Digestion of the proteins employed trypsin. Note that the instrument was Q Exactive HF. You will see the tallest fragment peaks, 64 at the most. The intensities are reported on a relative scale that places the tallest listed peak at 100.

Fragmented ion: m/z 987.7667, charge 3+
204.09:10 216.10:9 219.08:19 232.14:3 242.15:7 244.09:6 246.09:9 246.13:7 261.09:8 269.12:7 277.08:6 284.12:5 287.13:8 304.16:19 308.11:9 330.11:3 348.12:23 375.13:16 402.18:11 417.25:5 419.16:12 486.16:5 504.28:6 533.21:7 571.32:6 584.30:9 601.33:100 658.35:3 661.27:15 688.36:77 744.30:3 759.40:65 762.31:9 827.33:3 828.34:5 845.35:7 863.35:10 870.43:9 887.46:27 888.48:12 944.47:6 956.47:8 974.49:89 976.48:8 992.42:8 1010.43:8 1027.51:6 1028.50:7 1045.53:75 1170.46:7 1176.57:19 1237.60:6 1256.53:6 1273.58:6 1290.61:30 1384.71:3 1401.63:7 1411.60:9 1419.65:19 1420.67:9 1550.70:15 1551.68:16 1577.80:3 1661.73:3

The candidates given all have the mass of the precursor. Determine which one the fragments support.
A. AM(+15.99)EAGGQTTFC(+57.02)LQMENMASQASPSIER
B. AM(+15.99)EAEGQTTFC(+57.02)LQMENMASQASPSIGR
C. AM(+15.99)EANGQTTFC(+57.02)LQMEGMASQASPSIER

A = AM(+15.99)EAGGQTTFC(+57.02)LQMENMASQASPSIER. Matching the b and y ions to the spectrum gives 23 for A, 4 for B and 14 for C.

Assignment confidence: very strong, 99%
Assigned peaks: SQ internal = 216.10, b(2) = 219.08, LQ internal = 242.15, EN internal = 244.09, NM internal = 246.09, ME internal = 261.09, M(+15.99)E internal = 277.08, b(3)-CH4SO = 284.12, y(2)-NH3 = 287.13, y(2) = 304.16, FC(+57.02) internal = 308.11, b(3)-H2O = 330.11, b(3) = 348.12, MEN internal = 375.13, C(+57.02)LQ internal = 402.18, y(3) = 417.25, b(4) = 419.16, y(4) = 504.28, b(6) = 533.21, y(5)-NH3 = 584.30, y(5) = 601.33, b(7) = 661.27, y(6) = 688.36, b(8)-H2O = 744.30, y(7) = 759.40, b(8) = 762.31, b(9)-H2O = 845.35, b(9) = 863.35, y(8)-NH3 = 870.43, y(8) = 887.46, y(9)-H2O = 956.47, y(9) = 974.49, b(10)-H2O = 992.42, b(10) = 1010.43, y(10)-H2O = 1027.51, y(10)-NH3 = 1028.50, y(10) = 1045.53, b(11) = 1170.46, y(11) = 1176.57, y(12)-NH3 = 1273.58, y(12) = 1290.61, y(13)-H2O = 1401.63, b(13) = 1411.60, y(13) = 1419.65, y(14) = 1550.70, y(15)-NH3 = 1661.73